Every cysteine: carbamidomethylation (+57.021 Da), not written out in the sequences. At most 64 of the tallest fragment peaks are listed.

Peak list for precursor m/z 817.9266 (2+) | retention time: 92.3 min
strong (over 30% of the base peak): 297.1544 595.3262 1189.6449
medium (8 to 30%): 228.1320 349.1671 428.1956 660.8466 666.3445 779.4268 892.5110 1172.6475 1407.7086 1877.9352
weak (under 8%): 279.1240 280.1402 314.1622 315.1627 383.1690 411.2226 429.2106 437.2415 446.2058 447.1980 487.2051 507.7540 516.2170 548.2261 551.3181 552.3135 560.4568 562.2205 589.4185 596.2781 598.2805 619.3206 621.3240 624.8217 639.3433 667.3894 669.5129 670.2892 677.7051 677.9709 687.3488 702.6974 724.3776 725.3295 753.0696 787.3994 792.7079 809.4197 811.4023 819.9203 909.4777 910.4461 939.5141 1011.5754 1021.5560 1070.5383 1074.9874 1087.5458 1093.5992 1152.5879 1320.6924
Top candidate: NLSMPAEIIDFVASK (confidence 99%)
Modified residues: none; Chemical formula: C73H119N17O23S; Calculated mass: 1633.8385 Da; Mass error: +0.1 ppm; Intensity explained: 60%; Bond coverage: 8 of 14; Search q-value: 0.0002; Neutral mass: 1633.839 Da; Residues the ladder does not order: N1-L2, P5-A6, F11-K15
Ions assigned: 1189.6449 = y(11), 297.1544 = b(3)-H2O, 595.3262 = y(11)++, 666.3445 = y(6), 1407.7086 = y(13), 779.4268 = y(7), 892.5110 = y(8), 660.8466 = y(12)++, 228.1320 = b(2), 428.1956 = b(4)-H2O, 1320.6924 = y(12), 315.1627 = b(3), 446.2058 = b(4), 1021.5560 = y(9), 551.3181 = y(5), 411.2226 = PAEI internal, 725.3295 = b(7)-H2O, 809.4197 = parent-NH3++

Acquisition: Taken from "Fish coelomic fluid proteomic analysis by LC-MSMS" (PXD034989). Enzymatic digestion was performed using trypsin. The instrument used was timsTOF Pro.